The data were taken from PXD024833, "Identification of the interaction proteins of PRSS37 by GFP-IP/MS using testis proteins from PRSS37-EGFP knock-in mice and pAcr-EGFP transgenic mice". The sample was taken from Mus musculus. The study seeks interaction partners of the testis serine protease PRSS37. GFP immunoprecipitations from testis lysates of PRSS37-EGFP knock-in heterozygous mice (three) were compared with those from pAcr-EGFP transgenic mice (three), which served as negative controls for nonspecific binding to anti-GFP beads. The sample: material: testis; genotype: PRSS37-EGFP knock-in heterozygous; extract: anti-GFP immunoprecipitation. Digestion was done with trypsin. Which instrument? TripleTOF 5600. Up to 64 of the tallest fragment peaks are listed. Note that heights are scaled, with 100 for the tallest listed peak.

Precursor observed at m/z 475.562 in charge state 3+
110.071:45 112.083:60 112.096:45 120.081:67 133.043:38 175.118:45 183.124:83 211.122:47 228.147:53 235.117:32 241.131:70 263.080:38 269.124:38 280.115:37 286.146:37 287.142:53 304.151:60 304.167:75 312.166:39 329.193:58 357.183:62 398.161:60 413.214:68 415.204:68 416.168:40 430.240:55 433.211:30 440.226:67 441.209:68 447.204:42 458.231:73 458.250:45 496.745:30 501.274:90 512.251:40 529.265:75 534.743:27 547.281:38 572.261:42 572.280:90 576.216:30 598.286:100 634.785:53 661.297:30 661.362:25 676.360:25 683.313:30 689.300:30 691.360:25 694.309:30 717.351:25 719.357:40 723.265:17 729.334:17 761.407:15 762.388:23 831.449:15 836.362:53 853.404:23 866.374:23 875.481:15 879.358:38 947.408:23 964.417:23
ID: RAETAC[Carbamidomethyl]FREER
Posterior probability: 99%
PTMs: carbamidomethylation on C6 | Elemental formula: C57H93N21O20S | Theoretical neutral mass: 1423.6626 Da | Explained intensity: 48% | Bonds covered: 10 of 10 | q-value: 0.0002
Peak labels: y1 = 175.118, y2 = 304.167, y3 = 433.211, y8++ = 534.743, y10++ = 634.785, b2 = 228.147, b3 = 357.183, b4 = 458.231, b5 = 529.265, b6 = 689.300, b7 = 836.362, b8++ = 496.745, y2-H2O = 286.146, y3-NH3 = 416.168, y4-NH3 = 572.280, y5-NH3 = 719.357, y6-NH3 = 879.358, b2-NH3 = 211.122, b4-H2O = 440.226, b4-NH3 = 441.209, b5-NH3 = 512.251, a3 = 329.193, a4 = 430.240, a5 = 501.274, immonium F = 120.081, immonium C(cam) = 133.043